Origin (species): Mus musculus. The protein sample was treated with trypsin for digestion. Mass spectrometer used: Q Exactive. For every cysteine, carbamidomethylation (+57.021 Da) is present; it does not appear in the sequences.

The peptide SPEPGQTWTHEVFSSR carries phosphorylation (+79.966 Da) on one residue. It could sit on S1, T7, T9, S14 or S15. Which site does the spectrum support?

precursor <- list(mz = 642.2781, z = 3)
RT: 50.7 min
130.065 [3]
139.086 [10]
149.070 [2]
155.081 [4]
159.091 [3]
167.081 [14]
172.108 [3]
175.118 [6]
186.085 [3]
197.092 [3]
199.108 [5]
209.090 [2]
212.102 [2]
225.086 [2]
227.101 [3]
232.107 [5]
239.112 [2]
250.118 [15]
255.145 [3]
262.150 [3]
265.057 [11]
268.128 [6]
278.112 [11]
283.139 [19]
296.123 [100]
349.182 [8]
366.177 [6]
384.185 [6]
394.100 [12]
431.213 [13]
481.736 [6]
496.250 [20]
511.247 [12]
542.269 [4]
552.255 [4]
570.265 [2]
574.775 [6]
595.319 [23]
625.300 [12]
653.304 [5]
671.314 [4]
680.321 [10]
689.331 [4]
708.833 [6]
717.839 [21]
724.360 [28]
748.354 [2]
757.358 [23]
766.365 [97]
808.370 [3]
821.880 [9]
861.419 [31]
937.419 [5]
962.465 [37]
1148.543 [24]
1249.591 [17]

The location is S1: S[Phospho]PEPGQTWTHEVFSSR. S1 accounts for y12(2+) at 717.839, y13(2+) at 766.365 and y10 at 1249.591, which T7 cannot do. The site that agrees with y13(2+) at 766.365, y8 at 962.465 and y9 at 1148.543 is S1 and not T9. y13(2+) at 766.365, y7 at 861.419 and y8 at 962.465: consistent with S1, not with S14.

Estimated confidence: 0.99
Peak annotations: 175.118 [y1], 262.150 [y2], 349.182 [y3], 496.250 [y4], 595.319 [y5], 724.360 [y6], 861.419 [y7], 431.213 [y7(2+)], 962.465 [y8], 481.736 [y8(2+)], 1148.543 [y9], 574.775 [y9(2+)], 1249.591 [y10], 625.300 [y10(2+)], 689.331 [y11(2+)], 717.839 [y12(2+)], 766.365 [y13(2+)], 511.247 [y13(3+)], 265.057 [b2], 394.100 [b3], 680.321 [y11-H2O(2+)], 708.833 [y12-H2O(2+)], 757.358 [y13-H2O(2+)], 821.880 [y14-H2O(2+)], 167.081 [b2-H3PO4], 296.123 [b3-H3PO4], 155.081 [int(PG)], 186.085 [int(GQ)], 199.108 [int(PE-CO)], 209.090 [int(PE-H2O)], 227.101 [int(PE)], 239.112 [int(TH)], 283.139 [int(PGQ)], 366.177 [int(HEV)], 384.185 [int(PGQT)], 570.265 [int(PGQTW)], 671.314 [int(PGQTWT)], 159.091 [imm W]